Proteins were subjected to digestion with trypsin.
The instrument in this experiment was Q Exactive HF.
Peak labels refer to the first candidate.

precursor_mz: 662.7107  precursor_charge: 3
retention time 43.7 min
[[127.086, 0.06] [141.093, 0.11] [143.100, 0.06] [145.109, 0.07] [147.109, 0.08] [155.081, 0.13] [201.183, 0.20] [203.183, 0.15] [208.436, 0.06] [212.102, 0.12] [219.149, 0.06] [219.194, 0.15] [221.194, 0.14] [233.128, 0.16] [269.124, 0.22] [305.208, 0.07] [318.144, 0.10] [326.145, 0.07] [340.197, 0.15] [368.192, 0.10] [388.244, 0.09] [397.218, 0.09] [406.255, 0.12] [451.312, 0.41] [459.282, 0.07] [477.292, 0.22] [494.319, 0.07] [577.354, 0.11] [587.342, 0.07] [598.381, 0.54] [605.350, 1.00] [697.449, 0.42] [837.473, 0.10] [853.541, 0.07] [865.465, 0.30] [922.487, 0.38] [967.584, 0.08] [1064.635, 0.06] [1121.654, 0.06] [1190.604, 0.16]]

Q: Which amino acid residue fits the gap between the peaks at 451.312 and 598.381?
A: Subtraction gives 147.069, which matches the residue mass of phenylalanine (F) (147.068).

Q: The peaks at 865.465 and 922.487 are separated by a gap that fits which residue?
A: For a gap of 57.022, the match is glycine (G), with residue mass 57.021.

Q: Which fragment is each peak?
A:
127.086  int GP-CO
155.081  int GP
212.102  int GPG
269.124  int GPGG
305.208  whole tag
318.144  int PYG
368.192  int PGGGV
406.255  b1
451.312  y1
459.282  b2-H2O
477.292  b2
577.354  a3
587.342  b3-H2O
598.381  y2
605.350  b3
697.449  y3
837.473  a5
853.541  y5
865.465  b5
922.487  b6
967.584  y7
1064.635  y8
1121.654  y9
1190.604  b10

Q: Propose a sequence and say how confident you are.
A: [iTRAQ8plex]-TAQPYGPGGGVVFK[iTRAQ8plex]
ID confidence: 99%